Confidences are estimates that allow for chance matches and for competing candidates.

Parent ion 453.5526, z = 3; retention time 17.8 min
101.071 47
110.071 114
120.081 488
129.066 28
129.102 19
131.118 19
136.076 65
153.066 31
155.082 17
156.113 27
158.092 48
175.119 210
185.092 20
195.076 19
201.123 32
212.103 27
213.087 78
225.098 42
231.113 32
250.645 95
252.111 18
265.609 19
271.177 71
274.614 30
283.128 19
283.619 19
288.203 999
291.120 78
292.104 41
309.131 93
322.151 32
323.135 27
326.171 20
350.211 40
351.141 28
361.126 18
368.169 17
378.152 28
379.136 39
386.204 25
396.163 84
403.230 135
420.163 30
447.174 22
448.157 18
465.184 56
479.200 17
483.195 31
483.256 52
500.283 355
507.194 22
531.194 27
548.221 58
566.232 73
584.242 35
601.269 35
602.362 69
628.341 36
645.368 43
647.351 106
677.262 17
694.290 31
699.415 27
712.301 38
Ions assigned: [(175.12, "y1 +R"), (288.20, "y2 +L"), (403.23, "y3 +D"), (500.28, "y4 +P"), (250.65, "y4^2"), (647.35, "y5 +F"), (309.13, "b3 +GNH"), (396.16, "b4 +S"), (483.20, "b5 +S"), (584.24, "b6 +T"), (712.30, "b7 +Q"), (158.09, "y1-NH3"), (271.18, "y2-NH3"), (386.20, "y3-NH3"), (483.26, "y4-NH3"), (291.12, "b3-H2O"), (292.10, "b3-NH3"), (378.15, "b4-H2O"), (379.14, "b4-NH3"), (465.18, "b5-H2O"), (566.23, "b6-H2O"), (283.62, "b6-H2O^2"), (694.29, "b7-H2O"), (368.17, "a4"), (185.09, "int. PD-CO"), (213.09, "int. PD"), (225.10, "int. HS"), (252.11, "int. NH"), (326.17, "int. PDL"), (101.07, "immonium Q"), (110.07, "immonium H"), (120.08, "immonium F")]
Potential peptides:
1) GNHSSTQFPDLR (prob. 99%)
PTMs: none; Calculated mass: 1357.6375 Da; Precursor error: -1.1 ppm; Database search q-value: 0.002; Organism: Scylla paramamosain; Precursor neutral mass: 1357.636 Da; Specificity: one end was not made by the enzyme

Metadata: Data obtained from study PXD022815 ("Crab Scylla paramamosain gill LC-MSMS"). Sample origin: Scylla paramamosain. Proteolytic enzyme: trypsin. Setup: Orbitrap Fusion Lumos, HCD.